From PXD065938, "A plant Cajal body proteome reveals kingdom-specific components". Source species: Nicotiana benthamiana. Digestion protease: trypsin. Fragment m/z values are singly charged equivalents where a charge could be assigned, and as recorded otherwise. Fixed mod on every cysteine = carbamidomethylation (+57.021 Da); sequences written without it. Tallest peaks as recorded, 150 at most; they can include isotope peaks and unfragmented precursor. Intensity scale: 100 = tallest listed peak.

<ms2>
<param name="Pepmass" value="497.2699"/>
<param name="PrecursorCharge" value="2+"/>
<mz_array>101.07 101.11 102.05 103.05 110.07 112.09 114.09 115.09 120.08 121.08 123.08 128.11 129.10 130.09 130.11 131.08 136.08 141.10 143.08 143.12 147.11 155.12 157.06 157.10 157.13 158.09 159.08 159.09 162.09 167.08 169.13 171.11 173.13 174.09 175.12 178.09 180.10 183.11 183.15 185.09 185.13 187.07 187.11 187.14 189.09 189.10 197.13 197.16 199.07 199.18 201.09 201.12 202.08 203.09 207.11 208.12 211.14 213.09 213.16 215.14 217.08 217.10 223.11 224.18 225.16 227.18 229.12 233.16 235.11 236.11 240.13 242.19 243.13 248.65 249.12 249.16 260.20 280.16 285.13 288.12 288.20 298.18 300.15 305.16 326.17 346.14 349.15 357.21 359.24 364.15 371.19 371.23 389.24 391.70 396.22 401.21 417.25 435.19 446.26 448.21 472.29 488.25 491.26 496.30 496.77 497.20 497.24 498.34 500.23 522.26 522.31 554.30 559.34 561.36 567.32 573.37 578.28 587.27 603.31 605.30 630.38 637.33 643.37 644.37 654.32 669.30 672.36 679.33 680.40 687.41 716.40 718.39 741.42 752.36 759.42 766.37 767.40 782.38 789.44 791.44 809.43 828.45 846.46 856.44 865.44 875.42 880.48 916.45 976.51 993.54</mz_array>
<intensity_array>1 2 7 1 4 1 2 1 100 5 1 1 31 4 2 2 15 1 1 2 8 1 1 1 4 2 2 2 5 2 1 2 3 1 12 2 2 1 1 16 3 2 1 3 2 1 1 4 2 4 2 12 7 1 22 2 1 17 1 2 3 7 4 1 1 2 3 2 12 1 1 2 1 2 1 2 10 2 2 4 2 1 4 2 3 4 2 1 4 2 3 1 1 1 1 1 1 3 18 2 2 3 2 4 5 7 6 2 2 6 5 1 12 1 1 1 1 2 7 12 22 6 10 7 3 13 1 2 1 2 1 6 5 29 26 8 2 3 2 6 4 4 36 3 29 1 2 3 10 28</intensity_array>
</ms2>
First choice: FSEAIGELK
Confidence: 90%
Other possibilities: none
Modifications: none
Chemical formula: C45H72N10O15
Precursor error: +7.4 ppm
Cleavages seen: 8 of 8
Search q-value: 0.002
Neutral mass: 992.525 Da
Order taken from the database: none
Ions assigned: imm(F) 120.08 | y8 846.46 | y1-H2O 129.10 | y7 759.42 | a2 207.11 | y6 630.38 | y4 446.26 | b2 235.11 | y5 559.34 | y2 260.20 | y1 147.11 | b2-H2O 217.10 | imm(E) 102.05 | imm(F) iso1 121.08 | y7-H2O 741.42 | internal SEA 288.12 | b3-H2O 346.14 | internal IGE 300.15 | internal AI-CO 157.13 | y1-NH3 130.09 | y8-H2O 828.45 | internal AI 185.13 | internal SE 217.08 | internal EAIG 371.19 | b4 435.19 | internal GE-CO 159.08 | y2-H2O 242.19 | internal EL-CO 215.14 | internal GE 187.07 | internal IG 171.11 | a2 iso1 208.12 | b3 364.15 | internal SE-CO 189.09 | imm(K) 101.11 | internal EA 201.09 | internal SE-H2O 199.07 | internal IG-CO 143.12 | y1-H2O iso1 130.11 | internal EL 243.13 | y3-H2O 371.23 | b2 iso1 236.11 | y3 389.24